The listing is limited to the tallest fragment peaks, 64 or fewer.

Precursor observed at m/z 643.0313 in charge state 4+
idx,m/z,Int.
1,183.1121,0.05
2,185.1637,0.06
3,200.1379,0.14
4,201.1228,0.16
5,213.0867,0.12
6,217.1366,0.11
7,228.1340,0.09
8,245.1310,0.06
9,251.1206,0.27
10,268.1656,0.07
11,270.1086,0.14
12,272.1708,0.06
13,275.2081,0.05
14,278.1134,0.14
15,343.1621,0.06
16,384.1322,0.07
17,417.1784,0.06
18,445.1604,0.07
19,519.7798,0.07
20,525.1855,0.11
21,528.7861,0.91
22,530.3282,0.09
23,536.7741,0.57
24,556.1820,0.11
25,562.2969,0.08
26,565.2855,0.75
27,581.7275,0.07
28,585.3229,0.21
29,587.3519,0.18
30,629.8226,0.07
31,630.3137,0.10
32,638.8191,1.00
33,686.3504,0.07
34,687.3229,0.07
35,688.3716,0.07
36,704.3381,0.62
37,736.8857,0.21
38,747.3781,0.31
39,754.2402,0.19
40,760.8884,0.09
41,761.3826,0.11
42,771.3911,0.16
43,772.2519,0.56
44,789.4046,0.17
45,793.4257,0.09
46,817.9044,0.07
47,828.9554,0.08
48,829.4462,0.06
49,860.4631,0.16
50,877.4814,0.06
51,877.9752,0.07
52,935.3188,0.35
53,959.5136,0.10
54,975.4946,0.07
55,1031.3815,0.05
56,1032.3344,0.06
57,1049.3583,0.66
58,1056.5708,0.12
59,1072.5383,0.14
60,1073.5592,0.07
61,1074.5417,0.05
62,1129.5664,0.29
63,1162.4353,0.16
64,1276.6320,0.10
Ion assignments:
internal-NI-CO	200.1379
internal-PD	213.0867
internal-IM-CO	217.1366
internal-NI	228.1340
internal-IM	245.1310
internal-GPD	270.1086
y2	275.2081
internal-YN	278.1134
b3	384.1322
internal-FGPD	417.1784
b9^2	525.1855
y5	530.3282
y10^2	536.7741
b5	556.1820
y11^2	565.2855
b10^2	581.7275
y6	587.3519
y12-H2O^2	629.8226
y12-NH3^2	630.3137
y12^2	638.8191
y13^2	704.3381
y7	747.3781
b7-H2O	754.2402
y14^2	760.8884
b7	772.2519
y15^2	817.9044
y8	860.4631
b8	935.3188
y9	975.4946
b9-NH3	1032.3344
b9	1049.3583
y10	1072.5383
y11	1129.5664
b10	1162.4353
y12	1276.6320
What it could be:
1. DMHGDSEYNIMFGPDIC[Carbamidomethyl]GPGTKK (secure, 99%)
Elemental formula: C109H165N29O37S3
Monoisotopic mass: 2568.1083 Da
Intensity explained: 68%
Bond coverage: 15 of 22
Order not fixed by the main ion series: D1-H3, G4-D5, S6-E7, P19-T21

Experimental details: Species of origin: Cricetulus griseus. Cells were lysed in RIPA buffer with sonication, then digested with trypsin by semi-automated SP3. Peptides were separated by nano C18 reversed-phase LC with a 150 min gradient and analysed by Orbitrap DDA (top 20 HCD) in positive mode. Conditions of this sample: strain: CHO-K1 (monoclonal antibody producing); material: cells; medium: SFM-II; treatment: temperature shift to 31 °C. The protein sample was treated with trypsin for digestion. Acquisition: HCD on Orbitrap Eclipse.